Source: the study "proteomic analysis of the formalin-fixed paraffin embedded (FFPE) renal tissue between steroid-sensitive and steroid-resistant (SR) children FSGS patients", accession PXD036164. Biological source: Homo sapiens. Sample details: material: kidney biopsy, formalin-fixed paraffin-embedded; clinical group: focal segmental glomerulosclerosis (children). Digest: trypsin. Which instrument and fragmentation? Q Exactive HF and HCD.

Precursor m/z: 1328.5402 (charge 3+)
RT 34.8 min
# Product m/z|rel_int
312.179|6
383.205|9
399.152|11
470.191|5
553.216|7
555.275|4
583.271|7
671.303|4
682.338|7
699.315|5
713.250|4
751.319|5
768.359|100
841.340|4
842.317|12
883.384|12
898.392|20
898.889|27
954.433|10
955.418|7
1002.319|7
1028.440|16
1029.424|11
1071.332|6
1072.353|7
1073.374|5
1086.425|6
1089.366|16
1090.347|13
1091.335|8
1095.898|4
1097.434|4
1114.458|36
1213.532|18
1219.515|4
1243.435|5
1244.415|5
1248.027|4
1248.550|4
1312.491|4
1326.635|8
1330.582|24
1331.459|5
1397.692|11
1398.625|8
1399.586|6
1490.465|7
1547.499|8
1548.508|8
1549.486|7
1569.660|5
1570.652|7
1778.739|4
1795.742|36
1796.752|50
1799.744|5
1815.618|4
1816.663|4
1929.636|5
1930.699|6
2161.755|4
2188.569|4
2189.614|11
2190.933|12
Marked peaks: 768.359 y(6) | 1114.458 y(9) | 898.889 y(16)++ isotope | 898.392 y(16)++ | 1213.532 y(10) | 1089.366 b(9) | 883.384 y(7) | 399.152 int PEGD | 954.433 y(8) | 1548.508 b(14) isotope | 1547.499 b(14) | 553.216 b(5) | 1490.465 b(13) | 583.271 int PEGDAL | 1002.319 b(8) | 1570.652 y(14) isotope | 1399.586 y(26)++ | 312.179 y(2) | 1071.332 b(9)-H2O | 1569.660 y(14) | 699.315 y(12)++ | 470.191 int PEGDA | 751.319 y(6)-NH3 | 1243.435 b(11) | 713.250 b(6) | 1097.434 y(9)-NH3 | 671.303 y(5) | 841.340 y(15)-NH3++ | 1778.739 y(16)-NH3
What it could be:
* GDGWHC(cam)EC(cam)SPGSC(cam)GPGLDC(cam)VPEGDALVC(cam)ADPC(cam)QAHR, probability 0.99
Formula: C159H239N51O58S6; Precursor error: +8.6 ppm; Share of listed intensity explained: 52%; Backbone bonds with an ion: 18 of 35; Source protein: Uromodulin (UMOD, P07911); Protein's organism: Homo sapiens; Precursor neutral mass: 3982.599 Da; Order not fixed by the main ion series: G1-H5, E7-C8, S12-C13, P15-V20, P21-E22, G23-D24, A25-L26, C32-A34, H35-R36